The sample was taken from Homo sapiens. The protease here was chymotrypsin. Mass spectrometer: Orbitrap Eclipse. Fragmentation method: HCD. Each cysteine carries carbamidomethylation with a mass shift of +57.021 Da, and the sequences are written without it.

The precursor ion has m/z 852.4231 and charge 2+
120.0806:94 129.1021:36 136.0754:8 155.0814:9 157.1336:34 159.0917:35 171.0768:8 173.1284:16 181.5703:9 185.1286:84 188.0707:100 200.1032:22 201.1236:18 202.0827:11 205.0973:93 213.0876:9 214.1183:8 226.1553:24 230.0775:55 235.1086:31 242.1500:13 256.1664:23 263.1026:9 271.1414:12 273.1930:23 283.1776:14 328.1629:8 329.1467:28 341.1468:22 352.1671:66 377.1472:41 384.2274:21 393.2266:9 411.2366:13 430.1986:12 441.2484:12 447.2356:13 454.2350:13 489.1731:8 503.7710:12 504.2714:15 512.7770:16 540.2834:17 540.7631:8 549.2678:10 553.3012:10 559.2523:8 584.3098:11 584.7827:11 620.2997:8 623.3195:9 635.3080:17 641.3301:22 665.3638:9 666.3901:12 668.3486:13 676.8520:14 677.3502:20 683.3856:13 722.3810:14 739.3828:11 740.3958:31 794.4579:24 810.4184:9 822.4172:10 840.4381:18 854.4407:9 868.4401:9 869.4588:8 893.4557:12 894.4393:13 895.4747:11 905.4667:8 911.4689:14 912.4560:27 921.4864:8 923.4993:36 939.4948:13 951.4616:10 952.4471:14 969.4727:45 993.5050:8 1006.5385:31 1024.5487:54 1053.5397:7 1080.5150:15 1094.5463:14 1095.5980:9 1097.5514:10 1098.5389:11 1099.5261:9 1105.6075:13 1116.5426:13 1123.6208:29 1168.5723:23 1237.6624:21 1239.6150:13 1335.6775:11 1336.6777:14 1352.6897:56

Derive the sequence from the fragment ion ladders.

The neutral mass calculated from the precursor m/z 852.4231 and charge 2+ is 1702.832 Da.

b series, reading in from the N-terminus, initial value a proton (1.007):
b2 185.1286: +184.1213 = a gap that could be A + L/I
b3 256.1664: +71.0378 = A
b4 384.2274: +128.0610 = Q
b5 441.2484: +57.0210 = G
b7 666.3901: +225.1417 = a gap that could be K + P
b8 794.4579: +128.0678 = Q
b9 923.4993: +129.0414 = E
b10 1024.5487: +101.0494 = T
b11 1123.6208: +99.0721 = V
b12 1237.6624: +114.0416 = N
b13 1352.6897: +115.0273 = D
From the final b ion to the full peptide (MH+, water subtracted): 333.14 = a gap that could be F + W

So far the sequence reads {184.1213}AQG{225.1417}QETVND{333.14}, with masses in place of the unread parts.

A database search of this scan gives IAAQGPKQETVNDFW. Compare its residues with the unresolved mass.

184.1213 Da is IA, whose residues add up to 184.121.
225.1417 Da is PK, whose residues add up to 225.148.
333.14 Da is FW, whose residues add up to 333.148.
Total: 1702.831 Da calculated, 1702.832 Da from the precursor.

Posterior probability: 0.99
Assignments: y1 205.10, y2 352.17, b2 185.13, b3 256.17, b4 384.23, b5 441.25, b7 666.39, b8 794.46, b9 923.50, b10 1024.55, b10²⁺ 512.78, b11 1123.62, b12 1237.66, b13 1352.69, b13²⁺ 676.85, b10-H2O 1006.54, b10-H2O²⁺ 503.77, b10-NH3²⁺ 504.27, b11-H2O 1105.61, b11-H2O²⁺ 553.30, b13-NH3 1335.68, a2 157.13, GP internal 155.08, TV-CO internal 173.13, AQ internal 200.10, TV internal 201.12, ND-CO internal 202.08, VN internal 214.12, PK internal 226.16, ND internal 230.08, DF-CO internal 235.11, DF internal 263.10, AAQ internal 271.14, GPK internal 283.18, AAQG internal 328.16, VND internal 329.15, NDF internal 377.15, QGPK internal 411.24, TVND internal 430.20, PKQET internal 584.31, imm(F) 120.08, imm(W) 159.09, b13²⁺ M+1 677.35, b13-NH3 M+1 1336.68